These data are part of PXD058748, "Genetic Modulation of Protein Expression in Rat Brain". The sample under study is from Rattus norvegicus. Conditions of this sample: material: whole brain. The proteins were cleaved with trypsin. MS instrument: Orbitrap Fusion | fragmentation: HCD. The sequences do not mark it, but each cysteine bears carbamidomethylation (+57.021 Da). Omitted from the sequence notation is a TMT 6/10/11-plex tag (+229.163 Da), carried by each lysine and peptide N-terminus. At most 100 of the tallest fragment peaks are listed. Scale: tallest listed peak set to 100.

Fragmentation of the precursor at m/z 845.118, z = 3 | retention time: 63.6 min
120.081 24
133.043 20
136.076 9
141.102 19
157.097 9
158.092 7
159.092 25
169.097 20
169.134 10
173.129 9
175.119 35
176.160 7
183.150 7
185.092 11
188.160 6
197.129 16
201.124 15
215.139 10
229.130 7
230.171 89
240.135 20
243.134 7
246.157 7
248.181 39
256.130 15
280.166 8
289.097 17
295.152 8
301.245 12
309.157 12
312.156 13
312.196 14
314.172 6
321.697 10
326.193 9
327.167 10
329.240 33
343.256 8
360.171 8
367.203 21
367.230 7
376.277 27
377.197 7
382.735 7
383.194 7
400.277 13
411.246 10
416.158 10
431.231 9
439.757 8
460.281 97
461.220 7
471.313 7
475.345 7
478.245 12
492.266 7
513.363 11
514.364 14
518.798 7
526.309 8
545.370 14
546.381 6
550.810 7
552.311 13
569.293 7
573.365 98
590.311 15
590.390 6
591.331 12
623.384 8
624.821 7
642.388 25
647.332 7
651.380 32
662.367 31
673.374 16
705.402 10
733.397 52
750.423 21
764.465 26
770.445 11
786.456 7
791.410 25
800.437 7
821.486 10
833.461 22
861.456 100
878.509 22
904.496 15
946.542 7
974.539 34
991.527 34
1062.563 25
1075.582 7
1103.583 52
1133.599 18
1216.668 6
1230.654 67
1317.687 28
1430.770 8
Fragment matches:
- y_1, 175.119
- y_2, 246.157
- y_3, 377.197
- y_4, 478.245
- y_5, 591.331
- y_6, 662.367
- y_7, 791.410
- y_8, 904.496
- y_9, 991.527
- y_10, 1062.563
- y_11, 1133.599
- y_12, 1230.654
- y_13, 1317.687
- y_14, 1430.770
- b_1, 329.240
- b_2, 460.281
- b_3, 573.365
- b_4, 733.397
- b_5, 861.456
- b_6, 974.539
- b_7, 1103.583
- b_8, 1216.668
- y_1-NH3, 158.092
- y_2-NH3, 229.130
- y_3-NH3, 360.171
- y_4-NH3, 461.220
- a_1, 301.245
- a_3, 545.370
- a_4, 705.402
- a_5, 833.461
- a_6, 946.542
- a_7, 1075.582
- internal-PA-CO, 141.102
- internal-SP-CO, 157.097
- internal-PA, 169.097
- internal-IS-CO, 173.129
- internal-SP, 185.092
- internal-LT-H2O, 197.129
- internal-IS, 201.124
- internal-LT, 215.139
- internal-PAA, 240.135
- internal-LE, 243.134
- internal-SPA, 256.130
- internal-CQ, 289.097
- internal-LEA, 314.172
- internal-SPAA, 327.167
- internal-PAASLE, 569.293
- immonium C(cam), 133.043
- tag ion, 230.171
Top candidate: VMICQLEISPAASLEALTMAR [high]
PTMs: only the fixed ones
Calculated mass: 2532.3317 Da
Cleavages seen: 20 of 20
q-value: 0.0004
From protein: Ribokinase (Rbks, A6HA35)
Taxon: Rattus norvegicus
Order not fixed by the main ion series: none